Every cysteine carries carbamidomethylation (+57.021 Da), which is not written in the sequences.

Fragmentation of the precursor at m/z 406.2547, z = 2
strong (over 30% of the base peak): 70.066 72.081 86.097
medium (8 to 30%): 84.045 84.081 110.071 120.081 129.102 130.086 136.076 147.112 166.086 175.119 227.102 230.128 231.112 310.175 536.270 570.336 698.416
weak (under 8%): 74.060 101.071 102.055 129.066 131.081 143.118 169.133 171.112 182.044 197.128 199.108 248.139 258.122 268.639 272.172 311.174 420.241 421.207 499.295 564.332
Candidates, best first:
#1 LGGPVQLK, probability 90%
Formula: C37H66N10O10
Calculated mass: 810.4963 Da
Error: -1.8 ppm
Explained intensity: 57%
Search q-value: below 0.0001
Taxon: Mytilus edulis
Observed mass: 810.495 Da
Stretches of unproven order: G3-L7
Ion assignments: 147.112 = y1, 698.416 = y7, 171.112 = b2, 129.102 = y1-18, 130.086 = y1-17, 143.118 = a2, 169.133 = internal PV-28, 197.128 = internal PV, 311.174 = internal GGPV, 70.066 = immonium P, 72.081 = immonium V, 84.045 = immonium Q-17, 84.081 = immonium K-17, 86.097 = immonium L/I, 101.071 = immonium Q

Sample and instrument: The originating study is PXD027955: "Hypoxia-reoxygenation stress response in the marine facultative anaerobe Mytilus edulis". The sample was prepared from Mytilus edulis. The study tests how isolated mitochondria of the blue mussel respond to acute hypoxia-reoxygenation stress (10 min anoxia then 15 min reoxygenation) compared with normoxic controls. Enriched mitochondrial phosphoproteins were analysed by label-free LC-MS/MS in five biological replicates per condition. Sample conditions: material: digestive gland mitochondria; extract: phosphoprotein enrichment; treatment: normoxic control. The digesting enzyme was trypsin. Which instrument? Q Exactive.